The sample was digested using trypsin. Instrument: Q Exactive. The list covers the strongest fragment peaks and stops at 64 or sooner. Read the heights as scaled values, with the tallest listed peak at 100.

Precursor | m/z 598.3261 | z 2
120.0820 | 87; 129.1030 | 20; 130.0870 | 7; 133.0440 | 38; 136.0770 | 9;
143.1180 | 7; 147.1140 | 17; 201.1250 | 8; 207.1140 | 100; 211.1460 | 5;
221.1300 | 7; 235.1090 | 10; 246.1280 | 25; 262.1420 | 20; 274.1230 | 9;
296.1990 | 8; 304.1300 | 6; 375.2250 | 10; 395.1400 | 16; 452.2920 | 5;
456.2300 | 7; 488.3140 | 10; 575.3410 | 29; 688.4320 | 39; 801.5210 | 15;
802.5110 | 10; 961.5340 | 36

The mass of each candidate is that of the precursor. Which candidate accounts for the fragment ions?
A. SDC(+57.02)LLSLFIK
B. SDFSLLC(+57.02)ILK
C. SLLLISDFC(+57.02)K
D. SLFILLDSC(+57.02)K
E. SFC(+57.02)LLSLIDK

Answer: E (SFC(+57.02)LLSLIDK).

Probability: 99%
Ions assigned: 120.08 [imm. F]; 129.10 [y1-H2O]; 130.09 [y1-NH3]; 133.04 [imm. C(cam)]; 147.11 [y1]; 201.13 [int(LS)]; 207.11 [a2]; 235.11 [b2]; 246.13 [int(C(+57.02)L-CO)]; 262.14 [y2]; 274.12 [int(C(+57.02)L)]; 375.23 [y3]; 395.14 [b3]; 488.31 [y4]; 575.34 [y5]; 688.43 [y6]; 801.52 [y7]; 961.53 [y8]